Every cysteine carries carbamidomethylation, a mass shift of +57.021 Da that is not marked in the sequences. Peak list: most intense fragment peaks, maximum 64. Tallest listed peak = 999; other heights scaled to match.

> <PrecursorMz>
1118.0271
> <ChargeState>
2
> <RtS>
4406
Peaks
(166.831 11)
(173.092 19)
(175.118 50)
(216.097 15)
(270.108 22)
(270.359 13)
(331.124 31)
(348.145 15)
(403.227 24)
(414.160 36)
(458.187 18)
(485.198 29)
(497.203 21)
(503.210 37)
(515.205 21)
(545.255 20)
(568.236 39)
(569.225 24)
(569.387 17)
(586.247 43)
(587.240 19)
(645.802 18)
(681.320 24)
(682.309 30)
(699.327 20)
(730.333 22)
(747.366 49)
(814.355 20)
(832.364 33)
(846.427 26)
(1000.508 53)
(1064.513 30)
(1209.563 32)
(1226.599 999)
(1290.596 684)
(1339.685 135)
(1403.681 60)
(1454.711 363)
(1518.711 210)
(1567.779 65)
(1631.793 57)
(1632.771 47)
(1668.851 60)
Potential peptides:
* ATDNTTIDIPEAM(ox)VNTELDR	confident, 99%
Elemental formula: C91H151N25O38S; Calculated mass: 2234.0373 Da; Precursor mass error: +1.1 ppm; Backbone bonds with an ion: 11 of 19; From protein: Trigger factor (tig, P66934); Protein positions: 296-315; Order taken from the database: A1-T2, D3-T5, P10-E11, A12-M13, N15-E17, L18-D19
Matched peaks: 175.118 (y1), 403.227 (y3), 747.366 (y6), 846.427 (y7), 1064.513 (y9), 1290.596 (y11), 645.802 (y11 2+), 1403.681 (y12), 1518.711 (y13), 1631.793 (y14), 173.092 (b2), 503.210 (b5), 832.364 (b8), 730.333 (y6-NH3), 1000.508 (y9-CH4SO), 1226.599 (y11-CH4SO), 1339.685 (y12-CH4SO), 1454.711 (y13-CH4SO), 1668.851 (y15-CH4SO), 270.108 (b3-H2O), 485.198 (b5-H2O), 586.247 (b6-H2O), 699.327 (b7-H2O), 814.355 (b8-H2O), 216.097 (internal-NT), 331.124 (internal-TDN)

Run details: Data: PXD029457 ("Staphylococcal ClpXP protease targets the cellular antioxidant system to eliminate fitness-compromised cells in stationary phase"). The biological material was derived from Staphylococcus aureus. Peptides were generated by digestion with trypsin. The mass spectrometer used for acquisition was Orbitrap Fusion Lumos.